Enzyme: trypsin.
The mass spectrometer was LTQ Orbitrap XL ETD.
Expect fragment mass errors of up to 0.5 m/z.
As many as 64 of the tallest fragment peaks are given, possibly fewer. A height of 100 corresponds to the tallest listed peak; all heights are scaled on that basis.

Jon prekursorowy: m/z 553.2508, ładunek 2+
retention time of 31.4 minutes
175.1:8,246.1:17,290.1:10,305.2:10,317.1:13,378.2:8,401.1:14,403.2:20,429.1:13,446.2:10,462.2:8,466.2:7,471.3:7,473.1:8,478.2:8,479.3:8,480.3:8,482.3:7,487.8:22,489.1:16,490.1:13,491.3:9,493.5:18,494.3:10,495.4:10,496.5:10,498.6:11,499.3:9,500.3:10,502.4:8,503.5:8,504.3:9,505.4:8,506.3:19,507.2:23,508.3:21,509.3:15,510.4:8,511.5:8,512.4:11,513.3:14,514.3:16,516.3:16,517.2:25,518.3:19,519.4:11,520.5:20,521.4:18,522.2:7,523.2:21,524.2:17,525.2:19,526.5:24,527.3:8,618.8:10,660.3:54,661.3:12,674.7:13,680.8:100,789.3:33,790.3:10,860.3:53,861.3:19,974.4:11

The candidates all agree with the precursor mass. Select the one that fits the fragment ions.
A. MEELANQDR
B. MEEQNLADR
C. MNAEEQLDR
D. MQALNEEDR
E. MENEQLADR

Answer: C
Ion matches (b and y): 5 for A, 5 for B, 11 for C, 4 for D and 5 for E.

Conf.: firm, 99%
Matched peaks: y1 175.1, y2 290.1, y3 403.2, y5 660.3, y6 789.3, y7 860.3, y8 974.4, y8 2+ 487.8, b2 246.1, b3 317.1, b4 446.2, y4-H2O 513.3, b4-NH3 429.1, y5 isotope 661.3, y6 isotope 790.3, y7 isotope 861.3